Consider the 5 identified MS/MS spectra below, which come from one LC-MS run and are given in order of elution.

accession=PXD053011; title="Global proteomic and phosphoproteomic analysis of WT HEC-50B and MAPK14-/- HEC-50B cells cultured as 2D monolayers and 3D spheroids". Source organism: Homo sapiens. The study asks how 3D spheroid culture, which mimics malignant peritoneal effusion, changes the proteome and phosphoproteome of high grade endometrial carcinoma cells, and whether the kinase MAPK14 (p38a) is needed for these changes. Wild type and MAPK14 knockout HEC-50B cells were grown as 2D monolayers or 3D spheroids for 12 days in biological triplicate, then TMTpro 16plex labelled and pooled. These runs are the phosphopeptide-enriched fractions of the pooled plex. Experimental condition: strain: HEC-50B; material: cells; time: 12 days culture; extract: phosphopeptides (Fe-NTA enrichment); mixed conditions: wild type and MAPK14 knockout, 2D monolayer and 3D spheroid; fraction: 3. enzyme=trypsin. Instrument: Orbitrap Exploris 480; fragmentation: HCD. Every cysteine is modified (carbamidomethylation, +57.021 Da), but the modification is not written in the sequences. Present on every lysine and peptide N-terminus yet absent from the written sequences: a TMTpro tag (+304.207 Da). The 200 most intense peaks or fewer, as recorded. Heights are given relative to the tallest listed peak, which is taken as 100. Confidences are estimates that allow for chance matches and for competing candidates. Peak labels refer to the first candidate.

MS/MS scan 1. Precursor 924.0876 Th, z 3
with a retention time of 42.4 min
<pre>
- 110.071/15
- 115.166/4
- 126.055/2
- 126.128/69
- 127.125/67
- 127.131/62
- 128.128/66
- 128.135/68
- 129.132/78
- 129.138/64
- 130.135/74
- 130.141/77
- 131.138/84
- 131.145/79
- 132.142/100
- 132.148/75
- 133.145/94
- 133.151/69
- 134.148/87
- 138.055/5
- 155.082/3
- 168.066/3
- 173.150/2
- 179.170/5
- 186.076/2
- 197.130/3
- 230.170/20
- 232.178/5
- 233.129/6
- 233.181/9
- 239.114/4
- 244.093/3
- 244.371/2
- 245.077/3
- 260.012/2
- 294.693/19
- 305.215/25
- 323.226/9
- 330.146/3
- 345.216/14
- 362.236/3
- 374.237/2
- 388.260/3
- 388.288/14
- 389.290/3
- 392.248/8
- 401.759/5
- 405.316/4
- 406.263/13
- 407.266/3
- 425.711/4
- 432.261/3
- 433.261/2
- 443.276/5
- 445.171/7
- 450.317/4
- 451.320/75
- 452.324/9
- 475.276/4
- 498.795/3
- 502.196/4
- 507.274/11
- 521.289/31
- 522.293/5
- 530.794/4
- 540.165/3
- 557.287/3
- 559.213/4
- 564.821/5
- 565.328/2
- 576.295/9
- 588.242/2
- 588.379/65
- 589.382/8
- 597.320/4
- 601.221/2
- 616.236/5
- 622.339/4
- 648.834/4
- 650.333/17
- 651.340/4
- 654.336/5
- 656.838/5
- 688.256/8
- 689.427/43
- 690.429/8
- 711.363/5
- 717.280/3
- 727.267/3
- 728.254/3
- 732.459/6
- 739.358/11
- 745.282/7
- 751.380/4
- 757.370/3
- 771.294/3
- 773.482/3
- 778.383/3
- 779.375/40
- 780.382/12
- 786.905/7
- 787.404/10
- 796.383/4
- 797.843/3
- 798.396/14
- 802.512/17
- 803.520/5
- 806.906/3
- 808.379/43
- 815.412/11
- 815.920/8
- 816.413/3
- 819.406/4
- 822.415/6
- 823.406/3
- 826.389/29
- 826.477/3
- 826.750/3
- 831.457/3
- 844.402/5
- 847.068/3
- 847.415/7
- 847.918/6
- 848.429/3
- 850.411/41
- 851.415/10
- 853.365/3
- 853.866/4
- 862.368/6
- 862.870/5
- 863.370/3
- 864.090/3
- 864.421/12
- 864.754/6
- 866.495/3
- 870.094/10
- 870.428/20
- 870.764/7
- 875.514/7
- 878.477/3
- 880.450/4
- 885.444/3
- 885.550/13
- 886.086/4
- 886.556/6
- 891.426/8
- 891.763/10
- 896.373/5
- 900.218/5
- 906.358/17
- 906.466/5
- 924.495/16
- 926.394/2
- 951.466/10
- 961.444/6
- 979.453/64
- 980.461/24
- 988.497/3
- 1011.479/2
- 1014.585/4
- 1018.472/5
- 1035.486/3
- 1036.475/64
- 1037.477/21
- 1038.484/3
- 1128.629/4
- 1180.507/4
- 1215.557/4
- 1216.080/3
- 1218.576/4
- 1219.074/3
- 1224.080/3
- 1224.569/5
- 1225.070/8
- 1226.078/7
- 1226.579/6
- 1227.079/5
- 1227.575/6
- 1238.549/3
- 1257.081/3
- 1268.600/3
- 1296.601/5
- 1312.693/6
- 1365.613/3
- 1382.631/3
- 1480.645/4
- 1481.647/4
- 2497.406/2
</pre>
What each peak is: 110.071 is imm H; 126.128 is reporter ion; 127.125 is reporter ion; 127.131 is reporter ion; 128.128 is reporter ion; 128.135 is reporter ion; 129.132 is reporter ion; 129.138 is reporter ion; 130.135 is reporter ion; 130.141 is reporter ion; 131.138 is reporter ion; 131.145 is reporter ion; 132.142 is reporter ion; 132.148 is reporter ion; 133.145 is reporter ion; 133.151 is reporter ion; 134.148 is reporter ion; 155.082 is internal GP; 239.114 is internal TH; 244.093 is internal NE; 245.077 is internal DE; 294.693 is y2 2+; 305.215 is tag ion; 345.216 is y3 2+; 401.759 is y4 2+; 406.263 is b1; 407.266 is b1 isotope; 443.276 is y5-CH4SO 2+; 451.320 is y1; 452.324 is y1 isotope; 475.276 is y5 2+; 521.289 is b2; 522.293 is b2 isotope; 530.794 is y6-H2O 2+; 588.379 is y2; 589.382 is y2 isotope; 622.339 is a3; 650.333 is b3; 651.340 is b3 isotope; 654.336 is y8 2+; 689.427 is y3; 690.429 is y3 isotope; 751.380 is a4; 779.375 is b4; 780.382 is b4 isotope; 802.512 is y4; 803.520 is y4 isotope; 822.415 is a5; 847.415 is y12-H3PO4 2+; 847.918 is y12-H3PO4 2+ isotope; 850.411 is b5; 851.415 is b5 isotope; 885.550 is y5-CH4SO; 886.556 is y5-CH4SO isotope; 891.426 is prec-H3PO4 3+; 891.763 is prec-H3PO4 3+ isotope; 961.444 is b6-H2O; 979.453 is b6; 980.461 is b6 isotope; 1014.585 is y6-CH4SO; 1018.472 is b7-H2O; 1036.475 is b7; 1037.477 is b7 isotope; 1038.484 is b7 2nd isotope; 1128.629 is y7-CH4SO; 1268.600 is a9; 1296.601 is b9; 1365.613 is b10-H3PO4; 1480.645 is b11-H3PO4; 1481.647 is b11-H3PO4 isotope
Proposed peptides:
* TDEEAEGPYS[Phospho]DNEM[Oxidation]LTHK, secure, 99%

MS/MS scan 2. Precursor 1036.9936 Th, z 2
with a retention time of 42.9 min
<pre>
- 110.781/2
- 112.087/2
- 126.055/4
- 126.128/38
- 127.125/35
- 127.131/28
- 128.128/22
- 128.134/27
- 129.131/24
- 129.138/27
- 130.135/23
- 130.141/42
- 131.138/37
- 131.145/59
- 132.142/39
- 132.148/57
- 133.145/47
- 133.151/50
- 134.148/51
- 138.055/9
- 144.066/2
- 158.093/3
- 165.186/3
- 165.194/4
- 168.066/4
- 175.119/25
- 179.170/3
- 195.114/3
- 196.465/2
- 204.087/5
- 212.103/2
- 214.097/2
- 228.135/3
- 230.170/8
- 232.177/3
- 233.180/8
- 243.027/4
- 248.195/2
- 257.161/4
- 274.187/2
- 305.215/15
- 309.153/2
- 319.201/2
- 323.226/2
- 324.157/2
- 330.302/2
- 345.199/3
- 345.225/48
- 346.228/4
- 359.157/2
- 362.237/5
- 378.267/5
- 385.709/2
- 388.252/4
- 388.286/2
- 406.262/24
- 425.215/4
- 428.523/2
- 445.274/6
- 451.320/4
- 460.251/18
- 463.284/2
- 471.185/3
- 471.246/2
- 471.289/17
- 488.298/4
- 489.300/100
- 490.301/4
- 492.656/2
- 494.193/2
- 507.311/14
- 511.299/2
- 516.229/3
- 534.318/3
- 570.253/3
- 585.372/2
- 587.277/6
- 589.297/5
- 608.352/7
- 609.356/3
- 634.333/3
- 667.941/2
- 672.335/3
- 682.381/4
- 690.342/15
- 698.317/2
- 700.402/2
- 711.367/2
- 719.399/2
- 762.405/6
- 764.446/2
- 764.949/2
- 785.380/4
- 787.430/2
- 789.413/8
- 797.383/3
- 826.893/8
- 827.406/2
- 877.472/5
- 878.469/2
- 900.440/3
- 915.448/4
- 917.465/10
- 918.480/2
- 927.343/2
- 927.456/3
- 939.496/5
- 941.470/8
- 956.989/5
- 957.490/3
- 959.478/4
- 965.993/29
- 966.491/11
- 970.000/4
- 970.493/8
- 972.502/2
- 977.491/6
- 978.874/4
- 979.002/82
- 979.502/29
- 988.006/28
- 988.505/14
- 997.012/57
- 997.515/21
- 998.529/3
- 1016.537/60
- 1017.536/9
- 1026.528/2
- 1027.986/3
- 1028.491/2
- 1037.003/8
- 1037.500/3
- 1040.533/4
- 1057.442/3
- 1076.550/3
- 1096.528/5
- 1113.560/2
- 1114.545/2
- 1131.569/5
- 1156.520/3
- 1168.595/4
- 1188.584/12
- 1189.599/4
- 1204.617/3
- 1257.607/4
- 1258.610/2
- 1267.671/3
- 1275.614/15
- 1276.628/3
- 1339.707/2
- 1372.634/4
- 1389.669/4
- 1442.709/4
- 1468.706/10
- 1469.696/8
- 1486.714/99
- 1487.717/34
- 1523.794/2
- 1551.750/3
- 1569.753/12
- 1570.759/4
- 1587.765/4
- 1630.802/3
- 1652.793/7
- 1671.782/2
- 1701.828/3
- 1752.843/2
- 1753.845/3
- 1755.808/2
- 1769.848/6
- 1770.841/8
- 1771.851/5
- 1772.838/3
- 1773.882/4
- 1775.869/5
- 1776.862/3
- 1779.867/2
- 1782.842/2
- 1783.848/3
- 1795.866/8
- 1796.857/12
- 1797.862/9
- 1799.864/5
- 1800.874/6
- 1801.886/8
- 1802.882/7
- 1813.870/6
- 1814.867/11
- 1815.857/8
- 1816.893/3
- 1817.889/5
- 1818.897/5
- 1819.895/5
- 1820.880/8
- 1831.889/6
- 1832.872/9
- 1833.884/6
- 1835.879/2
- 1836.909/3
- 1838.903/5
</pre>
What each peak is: 112.087 is imm R-NH3; 126.128 is reporter ion; 127.125 is reporter ion; 127.131 is reporter ion; 128.128 is reporter ion; 128.134 is reporter ion; 129.131 is reporter ion; 129.138 is reporter ion; 130.135 is reporter ion; 130.141 is reporter ion; 131.138 is reporter ion; 131.145 is reporter ion; 132.142 is reporter ion; 132.148 is reporter ion; 133.145 is reporter ion; 133.151 is reporter ion; 134.148 is reporter ion; 158.093 is y1-NH3; 175.119 is y1; 212.103 is internal PN; 228.135 is internal VQ; 257.161 is y2-NH3; 274.187 is y2; 305.215 is tag ion; 345.225 is y3; 346.228 is y3 isotope; 359.157 is internal SGDV; 378.267 is a1; 406.262 is b1; 460.251 is y4; 471.185 is internal PNSGD; 489.300 is b2-H3PO4; 490.301 is b2-H3PO4 isotope; 570.253 is internal PNSGDV; 587.277 is b2; 589.297 is y5; 672.335 is y6-H2O; 690.342 is y6; 700.402 is b4-H3PO4; 785.380 is y15-H3PO4 2+; 787.430 is b5-H3PO4; 789.413 is y7; 900.440 is y8-NH3; 917.465 is y8; 959.478 is b7-H3PO4; 988.006 is prec-H3PO4 2+; 988.505 is prec-H3PO4 2+ isotope; 1016.537 is y9; 1017.536 is y9 isotope; 1027.986 is prec-H2O 2+; 1028.491 is prec-H2O 2+ isotope; 1113.560 is y10-H2O; 1114.545 is y10-NH3; 1131.569 is y10; 1156.520 is b8; 1188.584 is y11; 1257.607 is y12-H2O; 1258.610 is y12-H2O isotope; 1275.614 is y12; 1276.628 is y12 isotope; 1372.634 is y13-NH3; 1389.669 is y13; 1468.706 is y14-H2O; 1486.714 is y14; 1487.717 is y14 isotope; 1569.753 is y15-H3PO4; 1570.759 is y15-H3PO4 isotope; 1630.802 is b13-H3PO4; 1701.828 is b14-H3PO4
Proposed peptides:
* TT[Phospho]PNSGDVQVTEDAVR, secure, 99%

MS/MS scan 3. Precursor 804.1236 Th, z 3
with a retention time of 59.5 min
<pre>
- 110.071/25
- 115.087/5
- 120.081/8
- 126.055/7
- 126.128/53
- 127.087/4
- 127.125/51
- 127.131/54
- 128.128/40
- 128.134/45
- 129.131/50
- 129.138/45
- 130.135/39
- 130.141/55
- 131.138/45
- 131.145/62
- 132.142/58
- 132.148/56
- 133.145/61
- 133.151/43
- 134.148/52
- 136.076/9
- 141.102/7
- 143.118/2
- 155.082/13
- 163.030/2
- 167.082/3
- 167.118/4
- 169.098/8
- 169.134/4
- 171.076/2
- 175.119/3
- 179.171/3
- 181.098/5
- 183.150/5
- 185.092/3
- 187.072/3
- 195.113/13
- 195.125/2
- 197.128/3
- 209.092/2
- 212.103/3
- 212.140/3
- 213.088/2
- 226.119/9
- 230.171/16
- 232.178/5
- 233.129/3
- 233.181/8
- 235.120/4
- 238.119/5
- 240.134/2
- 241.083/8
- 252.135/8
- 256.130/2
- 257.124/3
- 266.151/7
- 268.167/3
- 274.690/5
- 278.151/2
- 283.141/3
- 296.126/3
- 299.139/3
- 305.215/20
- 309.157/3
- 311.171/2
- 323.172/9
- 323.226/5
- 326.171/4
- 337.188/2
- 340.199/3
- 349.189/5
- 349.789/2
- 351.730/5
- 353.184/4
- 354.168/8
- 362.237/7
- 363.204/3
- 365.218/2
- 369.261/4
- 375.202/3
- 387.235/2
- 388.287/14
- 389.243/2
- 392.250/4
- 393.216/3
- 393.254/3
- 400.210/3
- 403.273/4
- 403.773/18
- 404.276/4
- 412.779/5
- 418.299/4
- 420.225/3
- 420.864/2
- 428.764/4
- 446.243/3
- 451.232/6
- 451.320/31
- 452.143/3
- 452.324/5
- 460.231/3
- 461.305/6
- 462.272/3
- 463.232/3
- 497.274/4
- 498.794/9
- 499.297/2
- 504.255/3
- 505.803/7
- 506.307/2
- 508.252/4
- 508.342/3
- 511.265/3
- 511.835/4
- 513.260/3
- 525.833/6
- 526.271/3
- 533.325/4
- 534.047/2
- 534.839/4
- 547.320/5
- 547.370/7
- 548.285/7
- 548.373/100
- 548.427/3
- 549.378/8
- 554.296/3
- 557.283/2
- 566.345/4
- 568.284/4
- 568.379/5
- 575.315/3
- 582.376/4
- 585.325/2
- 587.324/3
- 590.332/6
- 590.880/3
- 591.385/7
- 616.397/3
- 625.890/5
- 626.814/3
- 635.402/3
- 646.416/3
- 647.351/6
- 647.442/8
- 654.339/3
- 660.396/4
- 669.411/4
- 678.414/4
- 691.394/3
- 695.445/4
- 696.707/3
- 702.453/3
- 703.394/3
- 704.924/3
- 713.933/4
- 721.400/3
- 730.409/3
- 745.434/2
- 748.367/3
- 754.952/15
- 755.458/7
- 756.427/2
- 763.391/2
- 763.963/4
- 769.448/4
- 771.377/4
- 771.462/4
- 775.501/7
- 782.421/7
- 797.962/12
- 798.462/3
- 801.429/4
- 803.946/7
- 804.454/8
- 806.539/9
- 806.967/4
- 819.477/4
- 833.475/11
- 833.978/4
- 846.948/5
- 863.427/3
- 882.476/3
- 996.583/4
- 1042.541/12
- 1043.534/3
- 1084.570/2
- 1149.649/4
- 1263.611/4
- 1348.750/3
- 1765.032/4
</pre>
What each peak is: 120.081 is imm F; 126.128 is reporter ion; 127.125 is reporter ion; 127.131 is reporter ion; 128.128 is reporter ion; 128.134 is reporter ion; 129.131 is reporter ion; 129.138 is reporter ion; 130.135 is reporter ion; 130.141 is reporter ion; 131.138 is reporter ion; 131.145 is reporter ion; 132.142 is reporter ion; 132.148 is reporter ion; 133.145 is reporter ion; 133.151 is reporter ion; 134.148 is reporter ion; 268.167 is internal AVP; 274.690 is y2 2+; 305.215 is tag ion; 369.261 is b1 2+; 403.773 is b2-H3PO4 2+; 404.276 is b2-H3PO4 2+ isotope; 451.320 is y1; 452.324 is y1 isotope; 525.833 is b4-H3PO4 2+; 548.373 is y2; 549.378 is y2 isotope; 582.376 is b5-H3PO4 2+; 625.890 is b6-H3PO4 2+; 647.442 is y3; 669.411 is b7-H3PO4 2+; 704.924 is b8-H3PO4 2+; 769.448 is b9-H3PO4 2+; 771.462 is prec-H3PO4 3+; 775.501 is y5; 797.962 is b10-H3PO4 2+; 798.462 is b10-H3PO4 2+ isotope; 806.539 is b2-H3PO4; 833.475 is b11-H3PO4 2+; 833.978 is b11-H3PO4 2+ isotope; 846.948 is b10 2+; 1149.649 is y9; 1348.750 is b6
Proposed peptides:
* KS[Phospho]PFLSSAEGAVPK, probable, 95%

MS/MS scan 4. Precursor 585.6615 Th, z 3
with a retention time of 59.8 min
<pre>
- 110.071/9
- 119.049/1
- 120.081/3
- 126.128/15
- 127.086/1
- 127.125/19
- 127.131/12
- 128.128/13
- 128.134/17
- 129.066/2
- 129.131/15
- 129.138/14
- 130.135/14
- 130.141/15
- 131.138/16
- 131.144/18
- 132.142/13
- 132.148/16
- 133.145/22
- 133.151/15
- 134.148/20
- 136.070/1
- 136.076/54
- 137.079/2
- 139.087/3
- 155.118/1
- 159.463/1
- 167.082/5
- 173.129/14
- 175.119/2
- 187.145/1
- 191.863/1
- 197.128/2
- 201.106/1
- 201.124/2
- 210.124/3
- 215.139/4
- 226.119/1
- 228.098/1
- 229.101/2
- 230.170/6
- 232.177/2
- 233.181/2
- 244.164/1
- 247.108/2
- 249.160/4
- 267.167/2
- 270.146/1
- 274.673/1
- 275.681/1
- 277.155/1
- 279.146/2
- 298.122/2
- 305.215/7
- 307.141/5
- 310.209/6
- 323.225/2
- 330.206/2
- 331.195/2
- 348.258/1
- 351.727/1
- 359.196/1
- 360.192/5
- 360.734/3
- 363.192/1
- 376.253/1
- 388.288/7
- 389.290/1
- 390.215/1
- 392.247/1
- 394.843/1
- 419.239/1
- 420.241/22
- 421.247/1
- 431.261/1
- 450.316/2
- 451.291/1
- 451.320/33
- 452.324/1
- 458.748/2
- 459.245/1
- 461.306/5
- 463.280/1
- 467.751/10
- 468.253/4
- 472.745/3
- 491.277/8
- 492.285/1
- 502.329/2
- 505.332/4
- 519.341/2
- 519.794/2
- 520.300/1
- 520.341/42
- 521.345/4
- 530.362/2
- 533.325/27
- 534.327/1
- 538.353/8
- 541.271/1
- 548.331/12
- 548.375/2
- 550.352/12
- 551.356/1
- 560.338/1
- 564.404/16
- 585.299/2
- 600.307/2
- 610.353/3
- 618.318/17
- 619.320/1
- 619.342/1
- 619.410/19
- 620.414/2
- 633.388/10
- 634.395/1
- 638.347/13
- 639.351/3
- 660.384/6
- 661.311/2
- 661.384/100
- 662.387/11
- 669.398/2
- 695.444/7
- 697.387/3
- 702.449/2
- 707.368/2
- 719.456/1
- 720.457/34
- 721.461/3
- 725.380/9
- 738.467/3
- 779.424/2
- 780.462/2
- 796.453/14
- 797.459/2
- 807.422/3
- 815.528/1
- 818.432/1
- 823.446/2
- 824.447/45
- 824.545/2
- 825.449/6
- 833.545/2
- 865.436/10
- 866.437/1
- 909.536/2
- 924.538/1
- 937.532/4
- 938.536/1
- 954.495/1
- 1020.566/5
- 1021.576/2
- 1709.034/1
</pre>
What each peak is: 126.128 is reporter ion; 127.125 is reporter ion; 127.131 is reporter ion; 128.128 is reporter ion; 128.134 is reporter ion; 129.131 is reporter ion; 129.138 is reporter ion; 130.135 is reporter ion; 130.141 is reporter ion; 131.138 is reporter ion; 131.144 is reporter ion; 132.142 is reporter ion; 132.148 is reporter ion; 133.145 is reporter ion; 133.151 is reporter ion; 134.148 is reporter ion; 136.076 is imm Y; 137.079 is imm Y isotope; 173.129 is internal TV-CO; 187.145 is internal IT-CO; 197.128 is internal IT-H2O; 201.124 is internal TV; 215.139 is internal IT; 249.160 is internal YI-CO; 277.155 is internal YI; 305.215 is tag ion; 310.209 is y3-H3PO4 2+; 359.196 is y3 2+; 360.734 is y4-H3PO4 2+; 392.247 is a1; 420.241 is b1; 421.247 is b1 isotope; 451.320 is y1; 452.324 is y1 isotope; 505.332 is a2; 520.341 is y2-H3PO4; 521.345 is y2-H3PO4 isotope; 533.325 is b2; 534.327 is b2 isotope; 600.307 is y2-H2O; 618.318 is y2; 619.320 is y2 isotope; 619.410 is y3-H3PO4; 620.414 is y3-H3PO4 isotope; 633.388 is a3; 634.395 is a3 isotope; 661.384 is b3; 662.387 is b3 isotope; 720.457 is y4-H3PO4; 721.461 is y4-H3PO4 isotope; 796.453 is a4; 797.459 is a4 isotope; 807.422 is b4-NH3; 818.432 is y4; 824.447 is b4; 825.449 is b4 isotope; 833.545 is y5-H3PO4; 909.536 is a5; 937.532 is b5; 938.536 is b5 isotope; 1020.566 is b6-H2O; 1021.576 is b6-H2O isotope
Proposed peptides:
* DLQYITVS[Phospho]K, probable, 90%

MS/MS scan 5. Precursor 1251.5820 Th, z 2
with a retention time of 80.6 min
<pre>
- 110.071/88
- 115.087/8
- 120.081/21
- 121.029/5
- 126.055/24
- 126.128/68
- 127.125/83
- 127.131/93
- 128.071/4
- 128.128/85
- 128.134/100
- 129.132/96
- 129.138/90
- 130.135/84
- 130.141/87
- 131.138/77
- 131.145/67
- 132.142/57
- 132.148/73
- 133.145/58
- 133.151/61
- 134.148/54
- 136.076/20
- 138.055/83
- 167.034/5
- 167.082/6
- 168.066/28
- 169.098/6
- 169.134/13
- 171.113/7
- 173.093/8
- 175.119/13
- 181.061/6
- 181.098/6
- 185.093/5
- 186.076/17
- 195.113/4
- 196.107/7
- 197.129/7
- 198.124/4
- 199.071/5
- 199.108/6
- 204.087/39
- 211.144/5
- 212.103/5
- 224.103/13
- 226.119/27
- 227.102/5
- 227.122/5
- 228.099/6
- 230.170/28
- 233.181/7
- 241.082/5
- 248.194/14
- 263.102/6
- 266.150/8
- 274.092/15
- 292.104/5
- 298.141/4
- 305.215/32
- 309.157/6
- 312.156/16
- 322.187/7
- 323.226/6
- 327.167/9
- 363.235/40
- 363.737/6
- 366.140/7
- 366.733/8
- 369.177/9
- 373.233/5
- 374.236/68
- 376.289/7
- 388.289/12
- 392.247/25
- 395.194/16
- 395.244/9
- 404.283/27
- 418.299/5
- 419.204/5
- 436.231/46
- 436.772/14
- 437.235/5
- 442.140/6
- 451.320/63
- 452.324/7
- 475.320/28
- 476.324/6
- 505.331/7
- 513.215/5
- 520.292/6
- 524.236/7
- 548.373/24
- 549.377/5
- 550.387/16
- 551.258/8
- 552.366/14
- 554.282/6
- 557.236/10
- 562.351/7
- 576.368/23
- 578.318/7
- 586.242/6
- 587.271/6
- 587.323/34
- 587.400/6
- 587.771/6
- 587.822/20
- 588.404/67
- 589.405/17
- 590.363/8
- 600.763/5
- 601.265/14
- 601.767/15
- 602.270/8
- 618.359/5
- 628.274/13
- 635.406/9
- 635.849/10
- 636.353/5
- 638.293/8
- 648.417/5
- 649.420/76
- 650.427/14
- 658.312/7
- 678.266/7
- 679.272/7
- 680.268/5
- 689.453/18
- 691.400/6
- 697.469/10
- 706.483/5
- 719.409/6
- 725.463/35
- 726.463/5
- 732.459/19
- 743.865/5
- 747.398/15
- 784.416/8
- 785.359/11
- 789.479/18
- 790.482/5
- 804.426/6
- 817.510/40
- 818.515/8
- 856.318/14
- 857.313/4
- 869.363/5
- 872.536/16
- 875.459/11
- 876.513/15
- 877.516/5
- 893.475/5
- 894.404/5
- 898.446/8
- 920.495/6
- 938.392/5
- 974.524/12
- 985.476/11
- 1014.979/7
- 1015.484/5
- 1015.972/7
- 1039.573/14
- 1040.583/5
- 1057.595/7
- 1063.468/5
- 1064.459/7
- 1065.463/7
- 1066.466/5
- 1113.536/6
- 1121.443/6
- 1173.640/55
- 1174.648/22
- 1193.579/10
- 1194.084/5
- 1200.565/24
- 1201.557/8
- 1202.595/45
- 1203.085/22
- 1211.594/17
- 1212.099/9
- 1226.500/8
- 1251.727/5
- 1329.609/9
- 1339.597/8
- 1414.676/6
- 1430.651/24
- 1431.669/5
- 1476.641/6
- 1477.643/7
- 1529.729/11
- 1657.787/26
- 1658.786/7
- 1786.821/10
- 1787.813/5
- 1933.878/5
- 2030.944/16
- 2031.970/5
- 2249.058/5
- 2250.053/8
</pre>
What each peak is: 120.081 is imm F; 126.128 is reporter ion; 127.125 is reporter ion; 127.131 is reporter ion; 128.128 is reporter ion; 128.134 is reporter ion; 129.132 is reporter ion; 129.138 is reporter ion; 130.135 is reporter ion; 130.141 is reporter ion; 131.138 is reporter ion; 131.145 is reporter ion; 132.142 is reporter ion; 132.148 is reporter ion; 133.145 is reporter ion; 133.151 is reporter ion; 134.148 is reporter ion; 175.119 is y1; 305.215 is tag ion; 322.187 is y2; 419.204 is y3-NH3; 436.231 is y3; 437.235 is y3 isotope; 551.258 is y4; 618.359 is b3-H3PO4; 638.293 is y5; 747.398 is b4-H3PO4; 785.359 is y6; 804.426 is b5-H3PO4; 875.459 is b6-H3PO4; 898.446 is y7; 974.524 is b7-H3PO4; 985.476 is y8; 1015.972 is y18 2+; 1113.536 is y9; 1200.565 is y10; 1202.595 is prec-H3PO4 2+; 1329.609 is y11; 1430.651 is y12; 1529.729 is y13; 1657.787 is y15; 1658.786 is y15 isotope; 1786.821 is y16; 1787.813 is y16 isotope; 1933.878 is y17; 2030.944 is y18
Proposed peptides:
* S[Phospho]PFEGAVTESQSLFSDNFR, secure, 99%